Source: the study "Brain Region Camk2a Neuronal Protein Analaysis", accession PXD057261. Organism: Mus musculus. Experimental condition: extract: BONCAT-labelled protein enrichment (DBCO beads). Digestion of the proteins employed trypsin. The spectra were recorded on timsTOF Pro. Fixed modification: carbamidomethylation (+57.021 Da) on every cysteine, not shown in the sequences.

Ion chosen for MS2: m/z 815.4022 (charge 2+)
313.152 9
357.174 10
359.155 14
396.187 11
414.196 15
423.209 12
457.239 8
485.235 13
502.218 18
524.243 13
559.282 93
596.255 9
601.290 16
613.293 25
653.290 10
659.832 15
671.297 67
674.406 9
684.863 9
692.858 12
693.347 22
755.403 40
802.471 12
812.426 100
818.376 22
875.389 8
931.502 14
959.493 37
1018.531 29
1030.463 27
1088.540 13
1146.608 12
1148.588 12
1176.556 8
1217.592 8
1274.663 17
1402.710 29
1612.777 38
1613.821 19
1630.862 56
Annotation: y8 (812.426), y5 (559.282), b6 (671.297), y7 (755.403), y9 (959.493), b7 (818.376), b4 (414.196), internal TQE (359.155), y10 (1088.540), b5-H2O (524.243), b4-H2O (396.187), b6-H2O (653.290), b3 (313.152), b8 (875.389)
Candidates, best first:
* (+27.99)-NAVTQEFGPVPDTAR, 0.80
* other, 0.20
Neutral mass: 1628.790 Da